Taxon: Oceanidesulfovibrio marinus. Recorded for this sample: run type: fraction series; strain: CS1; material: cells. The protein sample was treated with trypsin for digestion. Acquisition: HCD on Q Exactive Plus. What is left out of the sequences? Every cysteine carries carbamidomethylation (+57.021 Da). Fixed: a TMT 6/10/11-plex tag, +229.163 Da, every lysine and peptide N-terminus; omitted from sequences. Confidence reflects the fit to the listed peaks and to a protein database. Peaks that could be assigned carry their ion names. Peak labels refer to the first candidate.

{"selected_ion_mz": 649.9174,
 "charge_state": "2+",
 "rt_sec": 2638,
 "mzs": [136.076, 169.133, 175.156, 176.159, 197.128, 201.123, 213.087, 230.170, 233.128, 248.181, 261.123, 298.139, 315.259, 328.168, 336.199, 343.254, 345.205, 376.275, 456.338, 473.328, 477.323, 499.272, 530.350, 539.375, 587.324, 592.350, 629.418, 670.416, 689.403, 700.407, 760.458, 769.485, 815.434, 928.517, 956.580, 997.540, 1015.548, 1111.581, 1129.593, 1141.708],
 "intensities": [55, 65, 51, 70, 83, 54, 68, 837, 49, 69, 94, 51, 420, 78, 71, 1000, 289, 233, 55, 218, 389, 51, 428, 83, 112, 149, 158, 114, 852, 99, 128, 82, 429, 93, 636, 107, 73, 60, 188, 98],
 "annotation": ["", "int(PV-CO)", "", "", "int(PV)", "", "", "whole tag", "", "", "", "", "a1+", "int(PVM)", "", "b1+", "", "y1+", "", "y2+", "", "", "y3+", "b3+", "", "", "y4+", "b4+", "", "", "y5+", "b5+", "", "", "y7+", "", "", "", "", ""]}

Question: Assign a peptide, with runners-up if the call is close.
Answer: LPVMVGPK
P(correct): 99%